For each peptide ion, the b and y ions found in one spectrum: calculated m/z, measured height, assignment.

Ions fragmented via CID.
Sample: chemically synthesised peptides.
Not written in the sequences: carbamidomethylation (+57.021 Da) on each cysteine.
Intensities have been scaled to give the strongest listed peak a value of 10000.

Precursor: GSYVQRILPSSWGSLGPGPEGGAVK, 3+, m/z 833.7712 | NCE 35
406.2191; 1300 y9++
407.1925; 100 b4
431.2613; 300 y5
434.7298; 500 y10++
459.2638; 200 b8++
491.2718; 200 y11++
535.2511; 200 b5
560.3038; 100 y6
563.2986; 300 y13++
594.8222; 200 b11++
656.3383; 400 y14++
657.3566; 1000 y7
687.8619; 600 b12++
691.3522; 400 b6
699.8542; 300 y15++
714.3781; 800 y8
716.3726; 1300 b13++
743.3702; 200 y16++
759.8886; 1899 b14++
791.8966; 8501 y17++
804.4363; 800 b7
811.4308; 9502 y9
816.4307; 8398 b15++
844.9414; 1000 b16++
848.4387; 500 y18++
868.4523; 10000 y10
893.4678; 200 b17++
917.5203; 5601 b8
921.9785; 700 b18++
970.5049; 100 b19++
981.5364; 700 y11
983.0312; 600 y20++
1014.5731; 200 b9
1035.0261; 400 b20++
1047.0605; 200 y21++
1063.5369; 200 b21++
1068.5684; 700 y12
1096.5947; 200 y22++
1101.6051; 200 b10
1125.5898; 1000 y13
1127.5662; 900 b23++
1177.1003; 2100 b24++
1178.1265; 1600 y23++
1188.6372; 300 b11
1311.6692; 200 y14
1374.7164; 200 b12
1431.7379; 100 b13
1518.7699; 200 b14
1582.7860; 200 y17
1631.8540; 200 b15
1688.8755; 400 b16

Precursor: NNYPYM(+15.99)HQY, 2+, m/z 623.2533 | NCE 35
182.0812; 109 y1
229.0931; 1196 b2
297.6207; 217 y4++
310.1397; 761 y2
379.1523; 217 y5++
392.1565; 3262 b3
427.6787; 761 y6++
447.1987; 652 y3
468.6871; 326 b7++
489.2092; 217 b4
509.2104; 1631 y7++
532.7164; 3914 b8++
566.2318; 652 y8++
594.2341; 1087 y4
757.2974; 435 y5
799.3079; 326 b6
854.3502; 10000 y6
936.3669; 326 b7
1017.4135; 2391 y7

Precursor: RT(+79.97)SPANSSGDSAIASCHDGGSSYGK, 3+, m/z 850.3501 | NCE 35
271.1345; 215 y5++
297.1258; 1182 b5++
328.1559; 323 y7++
338.1224; 1398 b2
354.1472; 215 b6++
367.1976; 1182 y3
385.6694; 323 y8++
397.6633; 215 b7++
425.1544; 645 b3
441.1793; 323 b8++
454.2296; 1505 y4
469.6900; 753 b9++
522.2072; 968 b4
527.2035; 968 b10++
534.2142; 1720 y10++
541.2617; 1075 y5
570.7195; 860 b11++
577.7302; 1290 y11++
593.2443; 753 b5
598.2831; 1720 y6
606.2380; 1720 b12++
613.2488; 1720 y12++
655.3046; 3871 y7
662.7801; 645 b13++
669.7908; 3441 y13++
705.3093; 968 y14++
707.2872; 1720 b6
741.8146; 1075 b15++
748.8254; 4945 y15++
770.3315; 2688 y8
794.3193; 1505 b7
806.3388; 2365 y16++
821.8300; 3118 b16++
834.8495; 1505 y17++
878.3656; 537 y18++
881.3513; 645 b8
890.3594; 1613 b17++
907.3904; 2580 y9
921.8816; 537 y19++
938.3727; 430 b9
947.8729; 3118 b18++
976.3837; 537 b19++
1004.8943; 430 b20++
1014.4216; 968 y21++
1048.4104; 10000 b21++
1053.3997; 1613 b10
1062.9480; 4299 y22++
1067.4211; 1720 y10
1091.9264; 323 b22++
1106.4640; 3226 y23++
1140.4318; 645 b11
1154.4531; 3871 y11
1196.9709; 215 y24++
1201.9688; 753 b24++
1211.4689; 1398 b12
1225.4902; 4192 y12
1324.5529; 753 b13
1338.5743; 1182 y13
1395.5900; 645 b14
1409.6115; 215 y14
1482.6221; 215 b15
1496.6434; 537 y15
1668.6919; 215 y17

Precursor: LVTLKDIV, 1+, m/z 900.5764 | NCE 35
314.2074; 300 b3
427.2915; 1300 b4
474.2922; 600 y4
555.3865; 700 b5
587.3763; 700 y5
670.4134; 2800 b6
688.4240; 800 y6
783.4974; 10000 b7

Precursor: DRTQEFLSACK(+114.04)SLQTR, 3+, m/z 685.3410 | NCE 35
259.1583; 395 y4++
272.1353; 263 b2
276.1666; 1711 y2
315.6457; 263 b5++
373.1830; 263 b3
389.1799; 527 b6++
404.2252; 2763 y3
423.7432; 1448 y6++
445.7220; 263 b7++
489.2380; 1053 b8++
501.2416; 658 b4
503.7585; 3686 y7++
517.3093; 2895 y4
524.7565; 658 b9++
539.2771; 3686 y8++
582.7932; 2500 y9++
604.3413; 10000 y5
630.2842; 3027 b5
639.3351; 1316 y10++
712.8694; 1053 y11++
725.8408; 790 b11++
769.3568; 395 b12++
777.3526; 4213 b6
825.8989; 1053 b13++
841.4200; 527 y13++
846.4792; 3686 y6
889.9282; 1448 b14++
890.4366; 7898 b7
891.9438; 2370 y14++
940.4520; 1185 b15++
969.9943; 263 y15++
977.4687; 3290 b8
1006.5098; 3686 y7
1048.5059; 3686 b9
1077.5470; 1579 y8
1164.5790; 1579 y9
1208.5365; 1448 b10
1277.6631; 395 y10

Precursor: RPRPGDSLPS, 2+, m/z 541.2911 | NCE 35
203.1026; 1700 y2
254.1611; 1500 b2
282.6719; 200 b5++
340.1854; 10000 b6++
383.7014; 2200 b7++
410.2623; 700 b3
440.2434; 2800 b8++
488.7698; 2000 b9++
672.3199; 700 y7
679.3634; 300 b6
828.4210; 1400 y8
879.4796; 400 b8
925.4738; 900 y9

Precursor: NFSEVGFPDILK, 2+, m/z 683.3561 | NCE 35
260.1969; 300 y2
262.1186; 1600 b2
349.1506; 300 b3
373.2809; 200 y3
478.1932; 1200 b4
488.3079; 200 y4
552.8004; 200 y10++
577.2617; 3201 b5
585.3607; 4900 y5
626.3346; 400 y11++
634.2831; 900 b6
732.4291; 2700 y6
781.3515; 2100 b7
789.4505; 10000 y7
888.5189; 4399 y8
993.4312; 200 b9
1017.5615; 1801 y9
1104.5935; 5298 y10
1106.5153; 800 b10
1219.5994; 600 b11

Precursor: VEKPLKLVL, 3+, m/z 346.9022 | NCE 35
132.1019; 2585 y1
229.1183; 1910 b2
231.1703; 337 y2
284.1787; 337 b5++
341.7467; 337 y6++
357.2133; 112 b3
404.7682; 674 b7++
405.7942; 3484 y7++
454.2660; 4832 b4
470.3155; 10000 y8++
472.3493; 674 y4
567.3501; 225 b5
682.4861; 1686 y6
695.4450; 337 b6
808.5291; 112 b7

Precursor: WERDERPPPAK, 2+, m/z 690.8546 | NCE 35
315.2027; 411 y3
316.1292; 274 b2
412.2554; 1233 y4
436.7041; 137 b6++
455.2431; 274 y8++
472.2303; 1096 b3
509.3082; 4521 y5
533.7569; 3835 b8++
582.2833; 274 b9++
587.2573; 10000 b4
597.8149; 411 y10++
617.8018; 2466 b10++
665.4093; 2603 y6
716.2998; 2192 b5
794.4519; 7671 y7
872.4009; 4246 b6
909.4789; 1506 y8
969.4537; 137 b7
1234.5963; 274 b10